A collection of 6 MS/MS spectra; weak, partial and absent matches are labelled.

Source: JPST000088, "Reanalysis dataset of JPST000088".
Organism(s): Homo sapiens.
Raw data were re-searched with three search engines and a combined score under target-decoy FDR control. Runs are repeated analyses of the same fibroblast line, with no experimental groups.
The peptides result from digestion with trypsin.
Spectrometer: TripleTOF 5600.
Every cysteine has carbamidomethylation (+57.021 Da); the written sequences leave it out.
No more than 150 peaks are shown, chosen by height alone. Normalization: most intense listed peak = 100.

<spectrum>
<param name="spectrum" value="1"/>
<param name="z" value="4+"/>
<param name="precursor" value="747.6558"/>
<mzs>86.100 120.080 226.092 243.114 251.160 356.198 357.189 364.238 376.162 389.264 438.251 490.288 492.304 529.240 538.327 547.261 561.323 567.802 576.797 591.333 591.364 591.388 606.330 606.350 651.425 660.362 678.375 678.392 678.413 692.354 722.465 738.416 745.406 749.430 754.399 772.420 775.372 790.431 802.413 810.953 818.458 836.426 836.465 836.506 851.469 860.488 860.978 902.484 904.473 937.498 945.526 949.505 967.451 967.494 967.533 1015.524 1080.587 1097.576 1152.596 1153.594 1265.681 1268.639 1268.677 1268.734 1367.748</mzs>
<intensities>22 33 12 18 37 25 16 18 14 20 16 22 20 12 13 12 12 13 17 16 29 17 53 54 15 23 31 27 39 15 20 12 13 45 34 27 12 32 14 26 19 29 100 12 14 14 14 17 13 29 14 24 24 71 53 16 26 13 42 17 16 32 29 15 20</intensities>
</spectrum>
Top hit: LHIQNPSFSQINQLVSTIMSASTTTLR
Match confidence: strong
Precursor mass error: +13.2 ppm
Peak annotations:
- 591.36: y5
- 678.38: y6
- 749.43: y7
- 836.47: y8
- 967.49: y9
- 1080.59: y10
- 1268.64: y12
- 1367.75: y13
- 364.24: b3
- 492.30: b4
- 606.33: b5
- 790.43: b7
- 937.50: b8
- 1152.60: b10
- 576.80: b10 2+
- 1265.68: b11
- 754.40: b13 2+
- 810.95: b14 2+
- 860.49: b15 2+
- 660.36: y6-H2O
- 818.46: y8-H2O
- 949.51: y9-H2O
- 772.42: b7-H2O
- 567.80: b10-H2O 2+
- 802.41: b14-NH3 2+
- 851.47: b15-H2O 2+
- 945.53: b17-H2O 2+
- 356.20: internal-IQN
- 547.26: internal-PSFSQ
- 86.10: Imm-L/I
- 120.08: Imm-F
- 1153.59: b10 M+1

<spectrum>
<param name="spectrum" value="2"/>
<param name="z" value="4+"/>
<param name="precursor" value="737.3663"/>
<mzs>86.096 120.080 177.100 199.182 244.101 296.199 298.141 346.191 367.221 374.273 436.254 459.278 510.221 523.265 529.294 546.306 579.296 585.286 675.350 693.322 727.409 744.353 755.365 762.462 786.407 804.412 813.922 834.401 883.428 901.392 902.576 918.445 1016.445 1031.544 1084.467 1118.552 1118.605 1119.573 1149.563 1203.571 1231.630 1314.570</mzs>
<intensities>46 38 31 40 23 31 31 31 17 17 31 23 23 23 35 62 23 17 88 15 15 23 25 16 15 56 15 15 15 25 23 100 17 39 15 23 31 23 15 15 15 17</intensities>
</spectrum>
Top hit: GFGYAEFEDLDSLLSALSLNEESLGNR
Match confidence: weak
Peak annotations:
- 346.19: y3
- 459.28: y4
- 546.31: y5
- 675.35: y6
- 918.45: y8
- 1031.54: y9
- 1118.55: y10
- 1231.63: y11
- 901.39: y8-NH3
- 177.10: a2
- 86.10: Imm-L/I
- 120.08: Imm-F

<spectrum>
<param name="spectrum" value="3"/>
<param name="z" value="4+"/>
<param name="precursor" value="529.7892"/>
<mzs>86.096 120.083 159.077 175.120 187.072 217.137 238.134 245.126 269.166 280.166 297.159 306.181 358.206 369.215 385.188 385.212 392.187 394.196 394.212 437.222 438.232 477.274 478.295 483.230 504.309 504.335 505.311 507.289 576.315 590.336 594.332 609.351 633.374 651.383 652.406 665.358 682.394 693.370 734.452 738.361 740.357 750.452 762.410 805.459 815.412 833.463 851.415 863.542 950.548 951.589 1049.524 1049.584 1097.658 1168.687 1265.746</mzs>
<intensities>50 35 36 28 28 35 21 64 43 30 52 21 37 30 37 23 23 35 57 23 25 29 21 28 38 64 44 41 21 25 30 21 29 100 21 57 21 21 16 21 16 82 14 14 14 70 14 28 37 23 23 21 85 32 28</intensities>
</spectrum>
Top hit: GEPGAAPLSAPAFSLVFPFLK
Match confidence: strong
Precursor mass error: -6.0 ppm
Peak annotations:
- 504.31: y4
- 651.38: y5
- 750.45: y6
- 863.54: y7
- 1097.66: y9
- 1168.69: y10
- 1265.75: y11
- 633.37: y11 2+
- 187.07: b2
- 483.23: b6
- 693.37: b8
- 851.42: b10
- 159.08: a2
- 297.16: internal-PGAA
- 369.22: internal-APLS
- 394.21: internal-PGAAP
- 86.10: Imm-L/I
- 120.08: Imm-F

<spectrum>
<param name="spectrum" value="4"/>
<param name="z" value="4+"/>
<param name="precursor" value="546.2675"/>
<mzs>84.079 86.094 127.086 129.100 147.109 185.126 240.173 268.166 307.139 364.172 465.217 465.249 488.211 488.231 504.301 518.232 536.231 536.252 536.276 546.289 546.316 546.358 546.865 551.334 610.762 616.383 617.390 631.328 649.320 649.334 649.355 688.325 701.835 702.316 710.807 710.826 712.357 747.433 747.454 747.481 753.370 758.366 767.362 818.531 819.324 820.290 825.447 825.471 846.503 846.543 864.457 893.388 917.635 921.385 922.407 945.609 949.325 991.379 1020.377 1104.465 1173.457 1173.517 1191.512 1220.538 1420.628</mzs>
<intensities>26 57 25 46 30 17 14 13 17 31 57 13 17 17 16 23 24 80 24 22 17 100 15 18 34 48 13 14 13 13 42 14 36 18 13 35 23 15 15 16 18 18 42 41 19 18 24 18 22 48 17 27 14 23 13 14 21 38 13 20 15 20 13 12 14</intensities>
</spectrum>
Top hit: TKGDDTDTRDDISILATGCK
Match confidence: strong
Precursor mass error: +8.7 ppm
Peak annotations:
- 307.14: y2
- 364.17: y3
- 465.22: y4
- 536.25: y5
- 649.33: y6
- 610.76: b11 2+
- 1420.63: b13
- 710.81: b13 2+
- 767.36: b14 2+
- 518.23: y5-H2O
- 631.33: y6-H2O
- 702.32: b13-NH3 2+
- 758.37: b14-H2O 2+
- 488.21: internal-DTRD
- 86.09: Imm-L/I

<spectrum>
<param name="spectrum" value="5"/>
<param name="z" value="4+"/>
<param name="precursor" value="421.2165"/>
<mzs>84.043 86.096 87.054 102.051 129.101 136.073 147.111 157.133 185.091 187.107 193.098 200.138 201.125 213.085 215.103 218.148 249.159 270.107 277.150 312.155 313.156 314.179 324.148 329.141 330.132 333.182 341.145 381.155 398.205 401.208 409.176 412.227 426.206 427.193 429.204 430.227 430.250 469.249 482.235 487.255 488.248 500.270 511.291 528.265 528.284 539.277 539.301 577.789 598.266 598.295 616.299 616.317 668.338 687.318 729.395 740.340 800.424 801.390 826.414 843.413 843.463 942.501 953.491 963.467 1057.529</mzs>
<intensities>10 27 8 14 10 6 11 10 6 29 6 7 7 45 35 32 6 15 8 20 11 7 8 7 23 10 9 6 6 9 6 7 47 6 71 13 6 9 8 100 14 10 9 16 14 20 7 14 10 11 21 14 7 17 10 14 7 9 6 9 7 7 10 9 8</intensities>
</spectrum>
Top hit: VDVDVPDVNIEGPDAK
Match confidence: very strong
Precursor mass error: +9.6 ppm
Peak annotations:
- 147.11: y1
- 218.15: y2
- 333.18: y3
- 430.23: y4
- 487.26: y5
- 616.30: y6
- 843.41: y8
- 942.50: y9
- 1057.53: y10
- 577.79: y11 2+
- 215.10: b2
- 429.20: b4
- 528.27: b5
- 740.34: b7
- 129.10: y1-H2O
- 200.14: y2-H2O
- 201.13: y2-NH3
- 412.23: y4-H2O
- 469.25: y5-H2O
- 598.30: y6-H2O
- 187.11: a2
- 500.27: a5
- 270.11: internal-GPD
- 312.16: internal-DVP
- 330.13: internal-DVD
- 341.15: internal-GPDA
- 84.04: Imm-E-H2O
- 86.10: Imm-L/I
- 87.05: Imm-N

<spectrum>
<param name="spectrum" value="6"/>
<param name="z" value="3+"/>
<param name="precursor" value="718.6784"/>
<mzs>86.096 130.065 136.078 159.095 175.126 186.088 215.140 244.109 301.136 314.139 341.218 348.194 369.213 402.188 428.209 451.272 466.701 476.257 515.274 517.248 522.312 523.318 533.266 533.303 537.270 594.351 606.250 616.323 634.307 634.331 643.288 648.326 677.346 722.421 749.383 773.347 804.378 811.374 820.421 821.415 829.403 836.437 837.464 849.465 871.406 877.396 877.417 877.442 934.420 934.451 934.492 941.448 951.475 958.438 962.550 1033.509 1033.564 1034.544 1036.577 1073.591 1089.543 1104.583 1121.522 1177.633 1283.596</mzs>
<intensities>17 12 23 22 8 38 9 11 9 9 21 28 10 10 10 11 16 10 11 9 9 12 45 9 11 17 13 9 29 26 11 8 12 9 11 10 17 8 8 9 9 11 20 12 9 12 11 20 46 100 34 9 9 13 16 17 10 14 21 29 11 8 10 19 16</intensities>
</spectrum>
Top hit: GQIEEAGWSYVGGWTGQGGSK
Match confidence: very strong
Precursor mass error: +14.8 ppm
Peak annotations:
- 348.19: y4
- 533.27: y6
- 634.31: y7
- 877.42: y9
- 934.45: y10
- 1033.51: y11
- 517.25: y11 2+
- 1283.60: y13
- 186.09: b2
- 428.21: b4
- 871.41: b8
- 958.44: b9
- 402.19: y8-NH3 2+
- 86.10: Imm-L/I
- 136.08: Imm-Y
- 159.10: Imm-W